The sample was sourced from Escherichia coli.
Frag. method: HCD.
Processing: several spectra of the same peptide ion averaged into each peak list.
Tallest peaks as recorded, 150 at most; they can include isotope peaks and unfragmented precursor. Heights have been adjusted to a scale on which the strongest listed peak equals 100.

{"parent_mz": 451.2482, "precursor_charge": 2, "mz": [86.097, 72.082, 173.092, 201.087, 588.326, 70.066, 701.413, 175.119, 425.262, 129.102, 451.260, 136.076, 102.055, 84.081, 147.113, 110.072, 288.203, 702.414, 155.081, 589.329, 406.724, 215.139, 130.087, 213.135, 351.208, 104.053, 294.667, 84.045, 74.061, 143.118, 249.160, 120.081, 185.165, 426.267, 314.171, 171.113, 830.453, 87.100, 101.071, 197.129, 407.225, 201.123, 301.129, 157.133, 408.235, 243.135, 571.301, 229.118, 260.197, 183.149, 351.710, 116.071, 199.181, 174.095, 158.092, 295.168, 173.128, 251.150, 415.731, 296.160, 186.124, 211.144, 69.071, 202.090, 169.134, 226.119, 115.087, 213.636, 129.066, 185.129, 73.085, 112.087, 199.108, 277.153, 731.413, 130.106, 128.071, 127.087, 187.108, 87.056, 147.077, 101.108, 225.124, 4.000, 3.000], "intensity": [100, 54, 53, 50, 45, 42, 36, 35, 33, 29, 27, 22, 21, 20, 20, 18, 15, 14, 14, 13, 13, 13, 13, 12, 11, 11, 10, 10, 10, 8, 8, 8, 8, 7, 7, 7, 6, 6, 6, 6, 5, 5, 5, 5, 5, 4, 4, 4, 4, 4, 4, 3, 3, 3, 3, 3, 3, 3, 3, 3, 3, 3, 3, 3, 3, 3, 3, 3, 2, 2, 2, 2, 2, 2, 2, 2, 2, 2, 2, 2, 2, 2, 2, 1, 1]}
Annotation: 84.05 [imm(E-H2O)], 86.10 [imm(L/I)], 87.10 [imm(L/I) iso1], 102.06 [imm(E)], 110.07 [imm(H)], 112.09 [imm(R-NH3)], 136.08 [imm(Y)], 158.09 [y1-NH3], 173.09 [a2], 174.10 [a2 iso1], 175.12 [y1], 201.09 [b2], 202.09 [b2 iso1], 215.14 [int EL-CO], 225.12 [int EL-H2O], 243.14 [int EL], 249.16 [int LY-CO], 251.15 [int HL], 277.15 [int LY], 288.20 [y2], 294.67 [y4(2+)], 295.17 [y4(2+) iso1], 296.16 [b3-H2O], 301.13 [int YH], 314.17 [b3], 351.21 [y5(2+)], 351.71 [y5(2+) iso1], 406.72 [y6-H2O(2+)], 407.23 [y6-H2O(2+) iso1], 408.24 [y3-NH3], 415.73 [y6(2+)], 425.26 [y3], 426.27 [y3 iso1], 571.30 [y4-NH3], 588.33 [y4], 589.33 [y4 iso1], 701.41 [y5], 702.41 [y5 iso1], 830.45 [y6]
Peptide call: AELYHLR (0.99)
PTMs: none
Calculated mass: 900.4818 Da
Intensity explained: 62%
Backbone bonds with an ion: 6 of 6
Protein: Uncharacterized Na(+)/H(+) exchanger YjcE (yjcE, P32703)
Position in protein: 514-520
Organism: Escherichia coli
Stretches of unproven order: none